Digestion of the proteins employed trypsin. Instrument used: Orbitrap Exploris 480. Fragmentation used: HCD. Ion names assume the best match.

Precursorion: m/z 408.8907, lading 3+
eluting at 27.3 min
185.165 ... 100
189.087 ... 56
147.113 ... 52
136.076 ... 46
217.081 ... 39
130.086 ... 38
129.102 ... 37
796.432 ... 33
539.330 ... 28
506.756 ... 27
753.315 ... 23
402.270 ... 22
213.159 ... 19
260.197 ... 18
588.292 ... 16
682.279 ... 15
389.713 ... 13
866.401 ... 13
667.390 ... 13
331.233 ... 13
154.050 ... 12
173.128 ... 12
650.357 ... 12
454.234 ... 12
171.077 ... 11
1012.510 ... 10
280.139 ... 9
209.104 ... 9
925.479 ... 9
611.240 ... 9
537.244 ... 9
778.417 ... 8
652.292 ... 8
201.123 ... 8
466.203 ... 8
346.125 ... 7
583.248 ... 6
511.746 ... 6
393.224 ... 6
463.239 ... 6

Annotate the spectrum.
ion	m/z
y1+ +K	147.113
y2+ +L	260.197
y3+ +A	331.233
y4+ +A	402.270
y5+ +H	539.330
y6+ +Q	667.390
y7+ +E	796.432
y8+ +E	925.479
y8++	463.239
y9+ +S	1012.510
y9++	506.756
b2+ +VL	213.159
y1-H2O+	129.102
y1-NH3+	130.086
y6-NH3+	650.357
y7-H2O+	778.417
y7-H2O++	389.713
y8-H2O++	454.234
a2+	185.165
LS-CO internal	173.128
SE-CO internal	189.087
LS internal	201.123
HA internal	209.104
SE internal	217.081
HAA internal	280.139
SEE internal	346.125
HAAL internal	393.224
EQHA internal	466.203

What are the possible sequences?
VLSEEQHAALK - very strong, 99%

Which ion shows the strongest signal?
It is a2+ at m/z 185.165: the first 2 residues (VL), charge 1+, minus CO.

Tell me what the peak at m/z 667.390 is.
The peak at m/z 667.390 is y6+: the last 6 residues (QHAALK), charge 1+.

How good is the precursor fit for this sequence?
With a calculated m/z of 408.8909, the error comes to -0.6 ppm.

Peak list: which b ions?
b2.